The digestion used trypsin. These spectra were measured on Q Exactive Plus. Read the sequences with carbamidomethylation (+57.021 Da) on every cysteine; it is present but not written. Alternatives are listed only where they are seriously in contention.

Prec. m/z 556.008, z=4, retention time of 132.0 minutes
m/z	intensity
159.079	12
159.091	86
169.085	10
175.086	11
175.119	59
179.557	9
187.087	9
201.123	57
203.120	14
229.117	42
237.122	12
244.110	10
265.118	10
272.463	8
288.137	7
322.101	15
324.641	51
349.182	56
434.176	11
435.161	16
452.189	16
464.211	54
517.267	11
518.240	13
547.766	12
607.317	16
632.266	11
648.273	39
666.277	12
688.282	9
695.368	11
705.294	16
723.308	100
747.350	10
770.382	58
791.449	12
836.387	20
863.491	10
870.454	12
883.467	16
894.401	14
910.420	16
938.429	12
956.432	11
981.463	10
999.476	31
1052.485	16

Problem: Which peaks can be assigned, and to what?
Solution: 723.308 is y6; 159.091 is immonium W; 175.119 is y1; 349.182 is y3; 464.211 is y4; 324.641 is y5-18^2; 648.273 is y5-18; 836.387 is y7; 1052.485 is b10; 705.294 is y6-18; 435.161 is b4-17; 452.189 is b4; 894.401 is b8; 518.240 is b10-17^2; 666.277 is y5; 434.176 is b4-18; 244.110 is internal GW; 747.350 is b7

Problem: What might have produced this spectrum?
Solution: QGHEPPTFTGWFLGW(+15.99)DSSR [90%]

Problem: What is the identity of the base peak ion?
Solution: The ion y6 gives the peak at m/z 723.308; it corresponds to the last 6 residues (GWDSSR), charge 1+.